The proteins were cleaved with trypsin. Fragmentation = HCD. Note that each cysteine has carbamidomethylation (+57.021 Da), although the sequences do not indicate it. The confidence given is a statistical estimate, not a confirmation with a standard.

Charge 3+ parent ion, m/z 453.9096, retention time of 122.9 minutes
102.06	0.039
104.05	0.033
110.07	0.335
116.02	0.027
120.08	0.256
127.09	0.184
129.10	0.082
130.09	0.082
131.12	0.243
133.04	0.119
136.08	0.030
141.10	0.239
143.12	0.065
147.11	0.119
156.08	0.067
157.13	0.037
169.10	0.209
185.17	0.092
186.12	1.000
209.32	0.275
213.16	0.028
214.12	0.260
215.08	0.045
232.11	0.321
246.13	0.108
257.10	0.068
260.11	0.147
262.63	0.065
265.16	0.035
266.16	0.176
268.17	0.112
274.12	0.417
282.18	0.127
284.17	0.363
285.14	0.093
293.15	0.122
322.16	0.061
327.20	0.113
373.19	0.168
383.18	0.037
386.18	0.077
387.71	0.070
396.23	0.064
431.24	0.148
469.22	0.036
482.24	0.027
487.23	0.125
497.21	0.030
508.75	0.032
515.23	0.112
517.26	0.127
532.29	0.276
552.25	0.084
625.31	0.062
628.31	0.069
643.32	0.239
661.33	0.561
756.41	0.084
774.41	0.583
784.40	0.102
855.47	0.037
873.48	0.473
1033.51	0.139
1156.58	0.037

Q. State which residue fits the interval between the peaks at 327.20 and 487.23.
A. Delta = 160.03; match: cysteine (C) with carbamidomethylation (residue mass 160.03).

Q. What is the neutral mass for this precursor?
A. Evaluating 3 × (m/z − 1.00728) gives 1358.707 Da.

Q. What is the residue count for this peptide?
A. 11 residues long.

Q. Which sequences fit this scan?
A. NVLCVIETFHK 0.99

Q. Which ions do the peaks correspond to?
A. a2+ (186.12) | y6+ (774.41) | y5+ (661.33) | y7+ (873.48) | int. LC (274.12) | y2+ (284.17) | imm H (110.07) | int. CV-CO (232.11) | y4+ (532.29) | b2+ (214.12) | imm F (120.08) | y5-H2O+ (643.32) | y2-H2O+ (266.16) | int. VLC (373.19) | y3+ (431.24) | int. CV (260.11) | y8+ (1033.51) | y8++ (517.26) | b4+ (487.23) | y1+ (147.11) | imm C(cam) (133.04) | b3+ (327.20) | int. ETFH (515.23) | int. LC-CO (246.13) | int. FH (285.14) | int. VL-CO (185.17) | y6-H2O+ (756.41) | y1-H2O+ (129.10) | y1-NH3+ (130.09) | int. TFH (386.18) | y6++ (387.71) | y5-H2O++ (322.16) | imm E (102.06) | y7-H2O+ (855.47) | b4-H2O+ (469.22) | y8-NH3++ (508.75) | int. VL (213.16)

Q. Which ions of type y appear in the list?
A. y1, y2, y3, y4, y5, y6, y7 and y8.

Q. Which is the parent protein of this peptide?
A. Trichohyalin-like protein 1 (TCHHL1, Q5QJ38), residues 7 to 17.

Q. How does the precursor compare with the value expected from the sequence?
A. The m/z should be 453.9078 in theory, so the error is +3.9 ppm.

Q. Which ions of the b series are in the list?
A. b2, b3 and b4.